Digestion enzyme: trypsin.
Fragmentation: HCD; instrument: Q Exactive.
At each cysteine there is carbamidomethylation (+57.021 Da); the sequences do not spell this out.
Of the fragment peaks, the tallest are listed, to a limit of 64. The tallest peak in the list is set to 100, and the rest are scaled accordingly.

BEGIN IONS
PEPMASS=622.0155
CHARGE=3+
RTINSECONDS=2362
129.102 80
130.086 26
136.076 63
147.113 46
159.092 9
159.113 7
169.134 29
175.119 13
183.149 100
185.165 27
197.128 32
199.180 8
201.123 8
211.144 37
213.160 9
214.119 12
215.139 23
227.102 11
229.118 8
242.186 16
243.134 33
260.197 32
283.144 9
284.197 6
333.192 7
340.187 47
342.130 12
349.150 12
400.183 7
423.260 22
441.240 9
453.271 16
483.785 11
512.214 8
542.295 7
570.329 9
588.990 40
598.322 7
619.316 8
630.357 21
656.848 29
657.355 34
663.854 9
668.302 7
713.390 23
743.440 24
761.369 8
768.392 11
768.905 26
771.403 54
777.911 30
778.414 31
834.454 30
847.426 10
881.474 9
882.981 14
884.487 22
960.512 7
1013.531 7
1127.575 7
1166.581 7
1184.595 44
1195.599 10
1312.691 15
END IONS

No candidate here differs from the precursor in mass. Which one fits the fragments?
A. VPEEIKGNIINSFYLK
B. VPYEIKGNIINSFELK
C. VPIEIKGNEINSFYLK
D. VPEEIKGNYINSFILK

Candidate C, VPIEIKGNEINSFYLK. The number of matched b and y ions is 10 for A, 5 for B, 17 for C and 5 for D.

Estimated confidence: 99%
What each peak is: 183.15 (internal PI-CO) | 129.10 (y1-H2O) | 136.08 (Y immonium) | 771.40 (y6) | 340.19 (internal PIE) | 147.11 (y1) | 1184.60 (y10) | 588.99 (y15(3+)) | 211.14 (internal PI) | 657.36 (y5) | 243.13 (internal IE) | 197.13 (b2) | 260.20 (y2) | 778.41 (y13(2+) isotope) | 834.45 (y14(2+)) | 777.91 (y13(2+)) | 169.13 (a2) | 656.85 (y11(2+)) | 130.09 (y1-NH3) | 768.91 (y13-H2O(2+)) | 215.14 (internal IE-CO) | 713.39 (y12(2+)) | 423.26 (y3) | 884.49 (y7) | 453.27 (internal PIEI) | 242.19 (y2-H2O) | 1312.69 (y11) | 882.98 (y15(2+)) | 349.15 (internal NSF) | 570.33 (y4) | 512.21 (internal NSFY) | 1013.53 (y8) | 1127.58 (y9) | 1166.58 (y10-H2O)